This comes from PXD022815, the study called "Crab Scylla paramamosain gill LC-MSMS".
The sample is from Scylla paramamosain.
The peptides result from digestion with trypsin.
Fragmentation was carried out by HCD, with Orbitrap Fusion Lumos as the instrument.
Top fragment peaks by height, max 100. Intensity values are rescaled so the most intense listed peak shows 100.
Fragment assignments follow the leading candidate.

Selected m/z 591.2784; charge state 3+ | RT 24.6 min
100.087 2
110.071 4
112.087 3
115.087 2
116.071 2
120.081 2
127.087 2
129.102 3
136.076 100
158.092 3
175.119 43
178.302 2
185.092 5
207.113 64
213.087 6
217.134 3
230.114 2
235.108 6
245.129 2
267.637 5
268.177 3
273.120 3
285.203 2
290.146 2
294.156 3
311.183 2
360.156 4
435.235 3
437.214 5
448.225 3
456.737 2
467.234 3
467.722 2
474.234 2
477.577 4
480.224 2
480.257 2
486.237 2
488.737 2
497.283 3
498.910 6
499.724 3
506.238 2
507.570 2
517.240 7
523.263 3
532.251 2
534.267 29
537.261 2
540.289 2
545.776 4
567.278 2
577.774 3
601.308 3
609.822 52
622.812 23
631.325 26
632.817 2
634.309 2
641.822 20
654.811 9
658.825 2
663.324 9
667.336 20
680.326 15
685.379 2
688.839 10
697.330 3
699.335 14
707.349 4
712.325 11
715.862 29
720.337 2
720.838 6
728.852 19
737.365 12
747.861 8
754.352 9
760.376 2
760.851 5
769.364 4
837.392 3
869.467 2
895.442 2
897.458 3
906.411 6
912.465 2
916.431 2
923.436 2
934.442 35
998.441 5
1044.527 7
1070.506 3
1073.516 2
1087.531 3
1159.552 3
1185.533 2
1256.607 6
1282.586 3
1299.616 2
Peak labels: 175.12 y1+ | 290.15 y2+ | 437.21 y3+ | 534.27 y4+ | 267.64 y4++ | 697.33 y5+ | 754.35 y6+ | 998.44 y8+ | 499.72 y8++ | 577.77 y9++ | 663.32 y10++ | 720.84 y11++ | 769.36 y12++ | 235.11 b2+ | 158.09 y1-NH3+ | 273.12 y2-NH3+ | 517.24 y4-NH3+ | 837.39 y7-CH4SO+ | 934.44 y8-CH4SO+ | 467.72 y8-CH4SO++ | 545.78 y9-CH4SO++ | 631.33 y10-CH4SO++ | 654.81 y10-NH3++ | 688.84 y11-CH4SO++ | 712.33 y11-NH3++ | 737.37 y12-CH4SO++ | 760.85 y12-NH3++ | 207.11 a2+ | 185.09 int PD-CO | 213.09 int PD | 217.13 int PF-CO | 245.13 int PF | 360.16 int PFD | 540.29 int PDK(+43.01)R | 112.09 imm(R-NH3) | 120.08 imm(F) | 136.08 imm(Y)
First choice: AYPDK(+43.01)RPM(+15.99)GYPFDR (60%) / (+43.01)-AYPDKRPM(+15.99)GYPFDR (15%) / other (25%)
Same sequence; the site is what is uncertain.
Observed mass: 1770.813 Da